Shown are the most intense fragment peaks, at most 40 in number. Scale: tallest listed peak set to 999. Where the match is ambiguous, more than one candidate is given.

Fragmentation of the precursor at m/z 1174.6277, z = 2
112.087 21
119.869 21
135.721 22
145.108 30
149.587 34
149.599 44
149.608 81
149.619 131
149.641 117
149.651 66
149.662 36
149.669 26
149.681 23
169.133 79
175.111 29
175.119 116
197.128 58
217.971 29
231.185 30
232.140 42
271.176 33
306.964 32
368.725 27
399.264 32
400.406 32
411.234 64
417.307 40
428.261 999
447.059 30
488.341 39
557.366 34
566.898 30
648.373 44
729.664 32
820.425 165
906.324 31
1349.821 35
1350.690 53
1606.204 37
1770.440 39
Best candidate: [+144.1021]-K[+144.1021]AC[+57.0215]GDSTLTQITAGLDPVGR
ID confidence: highly likely, 90%
Runners-up: -
Molecular formula: C93[13C]6H170N28[15N]2O33S
Calculated monoisotopic mass: 2347.2409 Da
Precursor mass error: -0.0 ppm
Share of listed intensity explained: 61%
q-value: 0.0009
Taxon: Mus musculus
Residues the ladder does not order: G4-D5, S6-Q10, I11-D16, P17-V18
Labelled peaks:
112.087 21 immonium R-NH3
119.869 21 n/a
135.721 22 n/a
145.108 30 whole tag
149.587 34 n/a
149.599 44 n/a
149.608 81 n/a
149.619 131 n/a
149.641 117 n/a
149.651 66 n/a
149.662 36 n/a
149.669 26 n/a
149.681 23 n/a
169.133 79 int PV-CO
175.111 29 n/a
175.119 116 y1
197.128 58 int PV
217.971 29 n/a
231.185 30 n/a
232.140 42 y2
271.176 33 n/a
306.964 32 n/a
368.725 27 n/a
399.264 32 n/a
400.406 32 n/a
411.234 64 y4-NH3
417.307 40 b1
428.261 999 y4
447.059 30 n/a
488.341 39 b2
557.366 34 n/a
566.898 30 n/a
648.373 44 b3
729.664 32 n/a
820.425 165 b5
906.324 31 n/a
1349.821 35 n/a
1350.690 53 b10
1606.204 37 n/a
1770.440 39 n/a

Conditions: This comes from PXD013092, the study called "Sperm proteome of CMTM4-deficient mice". Material from Mus musculus was analysed. Sample conditions: material: sperm; itraq mix: Cmtm4 knockout and wild type. Enzyme: trypsin. Acquisition was done on Q Exactive.